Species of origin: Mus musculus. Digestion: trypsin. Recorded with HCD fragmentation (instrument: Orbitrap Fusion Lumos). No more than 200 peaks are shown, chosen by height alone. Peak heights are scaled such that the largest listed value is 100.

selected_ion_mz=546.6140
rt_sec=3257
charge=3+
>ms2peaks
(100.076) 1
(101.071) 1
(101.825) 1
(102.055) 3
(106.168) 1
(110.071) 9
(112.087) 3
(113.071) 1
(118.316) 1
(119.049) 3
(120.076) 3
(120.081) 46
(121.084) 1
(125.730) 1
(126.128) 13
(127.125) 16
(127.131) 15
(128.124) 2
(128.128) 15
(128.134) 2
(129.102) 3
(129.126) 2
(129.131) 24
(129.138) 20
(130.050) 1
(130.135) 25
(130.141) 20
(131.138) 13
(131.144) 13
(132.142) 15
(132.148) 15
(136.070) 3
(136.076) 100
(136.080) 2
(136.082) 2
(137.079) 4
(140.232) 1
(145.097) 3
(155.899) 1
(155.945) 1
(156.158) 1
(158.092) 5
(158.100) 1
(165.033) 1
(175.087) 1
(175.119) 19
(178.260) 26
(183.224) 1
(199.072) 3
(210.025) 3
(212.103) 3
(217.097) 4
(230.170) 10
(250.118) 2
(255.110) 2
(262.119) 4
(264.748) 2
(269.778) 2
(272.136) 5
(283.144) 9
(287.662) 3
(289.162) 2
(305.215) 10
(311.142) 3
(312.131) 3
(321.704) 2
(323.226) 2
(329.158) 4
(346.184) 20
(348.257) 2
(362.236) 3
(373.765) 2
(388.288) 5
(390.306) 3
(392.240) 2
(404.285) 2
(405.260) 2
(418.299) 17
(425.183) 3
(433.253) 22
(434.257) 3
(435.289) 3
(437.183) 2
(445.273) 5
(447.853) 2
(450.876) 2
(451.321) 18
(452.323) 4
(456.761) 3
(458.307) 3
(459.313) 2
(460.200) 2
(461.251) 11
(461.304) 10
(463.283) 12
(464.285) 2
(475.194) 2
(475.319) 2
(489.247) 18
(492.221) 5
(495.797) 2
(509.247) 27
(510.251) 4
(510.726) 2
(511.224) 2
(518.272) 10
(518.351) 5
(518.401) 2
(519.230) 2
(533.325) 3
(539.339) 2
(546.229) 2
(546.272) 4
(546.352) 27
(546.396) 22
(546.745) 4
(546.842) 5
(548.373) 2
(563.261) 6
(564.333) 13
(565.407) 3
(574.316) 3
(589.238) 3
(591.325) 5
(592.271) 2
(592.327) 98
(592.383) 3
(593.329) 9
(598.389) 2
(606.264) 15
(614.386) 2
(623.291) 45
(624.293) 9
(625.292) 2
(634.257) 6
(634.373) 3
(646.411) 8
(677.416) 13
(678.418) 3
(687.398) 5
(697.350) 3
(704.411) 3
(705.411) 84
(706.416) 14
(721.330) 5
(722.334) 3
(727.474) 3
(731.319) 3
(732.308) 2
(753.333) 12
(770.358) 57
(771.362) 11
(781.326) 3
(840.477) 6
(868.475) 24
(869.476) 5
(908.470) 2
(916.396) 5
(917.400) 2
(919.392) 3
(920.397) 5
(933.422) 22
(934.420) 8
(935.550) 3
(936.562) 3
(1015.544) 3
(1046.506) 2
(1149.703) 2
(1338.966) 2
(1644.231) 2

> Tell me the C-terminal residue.
Arginine (R).

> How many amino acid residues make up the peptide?
Length: 11 residues.

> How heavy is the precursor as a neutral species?
The neutral mass is 1636.820 Da, from (m/z − 1.00728) × 3.

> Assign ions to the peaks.
102.06 [Imm-E], 112.09 [Imm-R-NH3], 120.08 [Imm-F], 121.08 [Imm-F iso1], 126.13 [reporter], 127.13 [reporter], 127.13 [reporter], 128.12 [reporter], 128.13 [reporter], 128.13 [reporter], 129.13 [reporter], 129.13 [reporter], 129.14 [reporter], 130.14 [reporter], 130.14 [reporter], 131.14 [reporter], 131.14 [reporter], 132.14 [reporter], 132.15 [reporter], 136.08 [Imm-Y], 137.08 [Imm-Y iso1], 158.09 [y1-NH3], 175.12 [y1], 262.12 [int FN], 272.14 [y2-NH3], 283.14 [int YF-CO], 289.16 [y2], 305.22 [intact tag], 311.14 [int YF], 329.16 [y3-NH3], 346.18 [y3], 362.24 [b1], 425.18 [int YFN], 435.29 [a2], 445.27 [b2-H2O], 463.28 [b2], 464.29 [b2 iso1], 492.22 [y4-NH3], 509.25 [y4], 510.25 [y4 iso1], 564.33 [a3], 574.32 [b3-H2O], 592.33 [b3], 593.33 [b3 iso1], 606.26 [y5-NH3], 623.29 [y5], 624.29 [y5 iso1], 625.29 [y5 iso2], 677.42 [a4], 678.42 [a4 iso1], 687.40 [b4-H2O], 705.41 [b4], 706.42 [b4 iso1], 753.33 [y6-NH3], 770.36 [y6], 771.36 [y6 iso1], 840.48 [a5], 868.48 [b5], 869.48 [b5 iso1], 916.40 [y7-NH3], 917.40 [y7-NH3 iso1], 933.42 [y7], 934.42 [y7 iso1], 1015.54 [b6], 1046.51 [y8]

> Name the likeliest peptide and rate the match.
1. (tmtpro)-GTELYFNYGNR (99%)

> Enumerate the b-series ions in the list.
b1, b2, b3, b4, b5 and b6.

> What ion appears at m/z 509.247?
The identity of the m/z 509.247 peak is y4: the last 4 residues (YGNR), charge 1+.

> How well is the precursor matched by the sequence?
The calculated value is m/z 546.6129, and the resulting error is +1.9 ppm.